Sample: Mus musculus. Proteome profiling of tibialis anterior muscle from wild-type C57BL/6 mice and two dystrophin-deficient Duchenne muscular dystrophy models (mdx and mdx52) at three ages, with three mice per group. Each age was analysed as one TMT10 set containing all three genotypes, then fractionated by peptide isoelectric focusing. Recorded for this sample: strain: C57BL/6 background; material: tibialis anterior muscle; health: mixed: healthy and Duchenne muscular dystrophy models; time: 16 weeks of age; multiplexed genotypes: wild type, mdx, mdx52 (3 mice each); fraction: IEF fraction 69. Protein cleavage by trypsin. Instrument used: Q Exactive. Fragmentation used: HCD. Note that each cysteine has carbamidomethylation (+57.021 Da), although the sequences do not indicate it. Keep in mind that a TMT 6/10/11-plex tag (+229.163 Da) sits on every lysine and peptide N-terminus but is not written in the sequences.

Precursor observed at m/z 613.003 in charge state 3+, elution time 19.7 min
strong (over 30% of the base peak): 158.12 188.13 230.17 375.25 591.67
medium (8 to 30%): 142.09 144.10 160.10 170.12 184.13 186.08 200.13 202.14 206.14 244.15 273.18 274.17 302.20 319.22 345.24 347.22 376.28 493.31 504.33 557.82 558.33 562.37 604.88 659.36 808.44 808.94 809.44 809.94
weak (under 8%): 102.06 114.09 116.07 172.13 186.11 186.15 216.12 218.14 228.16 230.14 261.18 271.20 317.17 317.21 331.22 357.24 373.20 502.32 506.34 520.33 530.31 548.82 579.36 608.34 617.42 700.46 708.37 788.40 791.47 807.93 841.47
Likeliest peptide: TQAEEREM[Oxidation]IQK (prob. 0.90)
Formula: C71[13C]8H135N19[15N]2O26S
Theoretical neutral mass: 1835.9817 Da
Intensity explained: 23%
Cleavages seen: 7 of 10
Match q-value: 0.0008
Stretches of unproven order: Q2-A3, R6-M8
Identified fragments: y1 at 376.28, y2 at 504.33, y3 at 617.42, b1 at 331.22, b3 at 530.31, b4 at 659.36, b5 at 788.40, y2-NH3^2 at 244.15, y4-CH4SO at 700.46, a3 at 502.32, prec-CH4SO^3 at 591.67, immonium E at 102.06, cleaved tag at 230.17